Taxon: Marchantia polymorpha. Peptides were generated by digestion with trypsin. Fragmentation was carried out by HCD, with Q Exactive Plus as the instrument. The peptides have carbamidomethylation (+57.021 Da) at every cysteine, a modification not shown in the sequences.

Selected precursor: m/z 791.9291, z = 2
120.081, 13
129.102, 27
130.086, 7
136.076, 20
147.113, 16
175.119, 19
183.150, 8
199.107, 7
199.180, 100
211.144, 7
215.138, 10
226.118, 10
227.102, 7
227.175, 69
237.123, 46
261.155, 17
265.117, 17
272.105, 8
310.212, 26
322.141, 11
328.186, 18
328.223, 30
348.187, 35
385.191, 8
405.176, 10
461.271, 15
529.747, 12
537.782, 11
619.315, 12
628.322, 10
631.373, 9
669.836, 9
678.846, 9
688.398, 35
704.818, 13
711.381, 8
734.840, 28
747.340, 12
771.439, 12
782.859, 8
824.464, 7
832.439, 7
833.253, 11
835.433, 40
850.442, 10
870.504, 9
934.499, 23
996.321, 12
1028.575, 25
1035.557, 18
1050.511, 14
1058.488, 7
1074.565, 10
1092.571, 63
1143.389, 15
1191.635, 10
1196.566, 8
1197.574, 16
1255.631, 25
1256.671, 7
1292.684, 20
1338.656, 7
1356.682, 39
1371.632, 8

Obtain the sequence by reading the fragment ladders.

The precursor appears at m/z 791.9291 with charge 2+; its neutral mass is 1581.844 Da.

Here is the y series, read from the C-terminus and starting from water plus a proton (19.018):
y1 147.113: +128.095 = K
y2 261.155: +114.042 = N
y3 348.187: +87.032 = S
y4 461.271: +113.084 = L/I
y6 631.373: +170.102 = a gap that may be A + V, or G + L/I (this step gives no order)
y7 688.398: +57.025 = G
y8 835.433: +147.035 = M(+15.99)
y9 934.499: +99.066 = V
y10 1035.557: +101.058 = T
y11 1092.571: +57.014 = G
y12 1255.631: +163.060 = Y
y13 1356.682: +101.051 = T
Remainder from the last y ion to MH+: 226.17 = a mass that would fit L/I + L/I

The b-ion series, read from the N-terminus, with a start of 1.007 (one proton):
b2 227.175: +226.168 = a mass that would fit L/I + L/I
b3 328.223: +101.048 = T

Together the steps give [gap 226.168]TYGTVM(+15.99)G[gap 170.102]LSNK, with each open stretch written as its mass. Mass does not tell L from I, so L stands for either.

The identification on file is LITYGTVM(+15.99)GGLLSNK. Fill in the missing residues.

- LI: calculated 226.168, observed 226.168
- GL: calculated 170.106, observed 170.102
Whole peptide: calculated 1581.844 Da, measured 1581.844.

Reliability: high
Interpreted peaks: 147.113 (y1), 261.155 (y2), 348.187 (y3), 461.271 (y4), 631.373 (y6), 688.398 (y7), 835.433 (y8), 934.499 (y9), 1035.557 (y10), 1092.571 (y11), 1255.631 (y12), 628.322 (y12^2+), 1356.682 (y13), 678.846 (y13^2+), 227.175 (b2), 328.223 (b3), 129.102 (y1-18), 130.086 (y1-17), 771.439 (y8-64), 870.504 (y9-64), 1028.575 (y11-64), 1074.565 (y11-18), 537.782 (y11-18^2+), 1191.635 (y12-64), 619.315 (y12-18^2+), 1292.684 (y13-64), 669.836 (y13-18^2+), 310.212 (b3-18), 199.180 (a2), 215.138 (int. IT), 237.123 (int. TY-28), 265.117 (int. TY), 322.141 (int. TYG), 136.076 (Y immonium)